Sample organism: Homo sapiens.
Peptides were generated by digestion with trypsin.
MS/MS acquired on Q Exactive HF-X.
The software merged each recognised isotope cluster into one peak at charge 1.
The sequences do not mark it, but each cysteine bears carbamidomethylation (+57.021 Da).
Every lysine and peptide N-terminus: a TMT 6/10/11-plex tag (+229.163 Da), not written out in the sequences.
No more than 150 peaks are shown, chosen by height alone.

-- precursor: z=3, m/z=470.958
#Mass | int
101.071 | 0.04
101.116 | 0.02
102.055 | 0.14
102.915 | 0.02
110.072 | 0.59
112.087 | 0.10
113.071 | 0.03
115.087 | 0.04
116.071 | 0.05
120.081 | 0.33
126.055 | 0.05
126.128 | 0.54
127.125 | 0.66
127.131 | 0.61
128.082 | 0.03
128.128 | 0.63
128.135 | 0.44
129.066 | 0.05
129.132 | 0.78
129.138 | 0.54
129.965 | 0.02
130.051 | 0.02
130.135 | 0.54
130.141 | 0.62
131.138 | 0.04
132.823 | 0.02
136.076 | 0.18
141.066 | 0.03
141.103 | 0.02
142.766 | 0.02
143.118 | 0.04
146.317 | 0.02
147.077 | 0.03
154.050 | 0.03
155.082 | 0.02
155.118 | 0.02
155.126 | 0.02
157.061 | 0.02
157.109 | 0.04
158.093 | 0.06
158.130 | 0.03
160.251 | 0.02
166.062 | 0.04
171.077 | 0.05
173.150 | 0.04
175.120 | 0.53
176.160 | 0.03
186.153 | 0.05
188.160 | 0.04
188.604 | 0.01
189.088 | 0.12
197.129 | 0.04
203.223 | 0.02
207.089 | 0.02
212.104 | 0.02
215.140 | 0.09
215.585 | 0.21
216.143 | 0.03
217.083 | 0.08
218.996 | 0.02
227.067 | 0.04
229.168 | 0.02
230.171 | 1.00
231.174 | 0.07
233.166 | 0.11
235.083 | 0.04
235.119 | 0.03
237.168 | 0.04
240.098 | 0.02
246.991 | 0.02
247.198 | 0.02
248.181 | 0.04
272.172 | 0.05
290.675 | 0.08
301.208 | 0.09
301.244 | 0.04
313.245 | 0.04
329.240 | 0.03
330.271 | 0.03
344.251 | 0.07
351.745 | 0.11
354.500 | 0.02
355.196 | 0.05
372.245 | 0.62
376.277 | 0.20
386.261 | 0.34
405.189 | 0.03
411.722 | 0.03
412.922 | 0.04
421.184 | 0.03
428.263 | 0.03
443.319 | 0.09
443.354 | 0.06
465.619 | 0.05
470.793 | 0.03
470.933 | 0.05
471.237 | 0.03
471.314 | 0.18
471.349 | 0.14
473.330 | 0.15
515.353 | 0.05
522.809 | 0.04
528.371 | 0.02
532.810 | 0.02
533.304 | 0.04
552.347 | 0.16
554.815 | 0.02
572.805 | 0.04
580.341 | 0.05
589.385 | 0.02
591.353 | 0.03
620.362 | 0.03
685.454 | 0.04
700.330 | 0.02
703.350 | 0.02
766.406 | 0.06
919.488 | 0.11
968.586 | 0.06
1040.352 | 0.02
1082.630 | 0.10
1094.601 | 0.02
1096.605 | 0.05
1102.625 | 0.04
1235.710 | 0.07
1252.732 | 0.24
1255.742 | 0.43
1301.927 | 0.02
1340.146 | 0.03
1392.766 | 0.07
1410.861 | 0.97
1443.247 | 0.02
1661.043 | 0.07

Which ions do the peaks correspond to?
175.120 y1, 351.745 y4++, 968.586 y6, 1082.630 y7, 329.240 b1, 580.341 b3, 290.675 b3++, 355.196 b4++, 766.406 b5, 157.109 y1-H2O, 158.093 y1-NH3, 515.353 y2-NH3, 685.454 y4-NH3, 532.810 y7-H2O++, 533.304 y7-NH3++, 301.244 a1, 552.347 a3, 1410.861 p, 528.371 internal GIK, 102.055 immonium E, 110.072 immonium H, 112.087 immonium R-NH3, 230.171 whole tag, 126.128 reporter ion, 127.125 reporter ion, 127.131 reporter ion, 128.128 reporter ion, 128.135 reporter ion, 129.132 reporter ion, 129.138 reporter ion, 130.135 reporter ion, 130.141 reporter ion, 131.138 reporter ion, 231.174 whole tag M+1

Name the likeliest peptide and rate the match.
- VNHEGIKR	0.98

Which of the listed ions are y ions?
y1, y4, y6 and y7.